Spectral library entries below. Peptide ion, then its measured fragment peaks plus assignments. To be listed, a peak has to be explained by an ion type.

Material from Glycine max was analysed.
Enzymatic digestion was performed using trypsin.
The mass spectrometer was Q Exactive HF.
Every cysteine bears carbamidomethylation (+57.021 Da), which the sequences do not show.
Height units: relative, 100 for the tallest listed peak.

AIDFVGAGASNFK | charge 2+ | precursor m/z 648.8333
120.0809 83 Imm-F
129.1022 55 y1-H2O
130.0867 18 y1-NH3
147.1129 35 y1
157.1335 100 a2
185.1282 53 b2
216.0983 21 internal GAS
228.1348 27 internal VGA
235.1071 33 internal DF-CO
263.1024 23 internal DF
300.1549 77 b3
362.1709 18 internal DFV
495.2513 13 y4
623.3138 19 y6
694.3461 13 y7
751.3741 71 y8
850.4362 19 y9
997.5034 14 y10
1112.5183 13 y11
Conf.: confident